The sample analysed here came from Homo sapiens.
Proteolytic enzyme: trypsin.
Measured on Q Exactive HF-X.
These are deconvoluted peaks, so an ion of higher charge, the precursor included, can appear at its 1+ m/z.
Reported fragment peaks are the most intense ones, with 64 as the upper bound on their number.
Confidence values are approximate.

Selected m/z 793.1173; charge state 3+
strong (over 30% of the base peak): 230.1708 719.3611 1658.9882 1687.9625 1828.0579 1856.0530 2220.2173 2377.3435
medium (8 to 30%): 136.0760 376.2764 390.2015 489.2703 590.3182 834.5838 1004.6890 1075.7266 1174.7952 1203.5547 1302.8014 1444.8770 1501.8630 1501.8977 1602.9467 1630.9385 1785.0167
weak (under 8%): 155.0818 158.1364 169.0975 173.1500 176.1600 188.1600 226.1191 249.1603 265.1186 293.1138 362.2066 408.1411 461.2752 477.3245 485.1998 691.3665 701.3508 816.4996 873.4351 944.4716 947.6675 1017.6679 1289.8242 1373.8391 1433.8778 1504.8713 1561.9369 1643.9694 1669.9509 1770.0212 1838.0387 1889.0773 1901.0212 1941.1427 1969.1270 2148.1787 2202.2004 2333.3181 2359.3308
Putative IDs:
1. (+229.16)-C(+57.02)VTEPGAGSDVAGIK(+229.16)TK(+229.16) (99%)
Mods: a TMT 6/10/11-plex tag on the N-terminus, carbamidomethylation on C1, a TMT 6/10/11-plex tag on K15 and a TMT 6/10/11-plex tag on K17
Formula: C94[13C]12H180N23[15N]3O32S
Monoisotopic mass: 2376.3291 Da
Bond coverage: 15 of 16
Protein: Medium-chain specific acyl-CoA dehydrogenase, mitochondrial (ACADM, P11310)
Location: 159-175
Taxon: Homo sapiens
Peptide ends: one end was not made by the enzyme
Residues the ladder does not order: G8-S9
Fragment matches:
226.1191 internal PGA
230.1708 cleaved tag
362.2066 a1
376.2764 y1
390.2015 b1
461.2752 a2
477.3245 y2
485.1998 internal PGAGSD
489.2703 b2
590.3182 b3
691.3665 a4
701.3508 b4-H2O
719.3611 b4
834.5838 y3
873.4351 b6
944.4716 b7
947.6675 y4
1004.6890 y5
1075.7266 y6
1174.7952 y7
1203.5547 b10
1289.8242 y8
1433.8778 y10
1561.9369 y12
1658.9882 y13
1770.0212 y14-H2O
1889.0773 y15
1901.0212 b15
2377.3435 precursor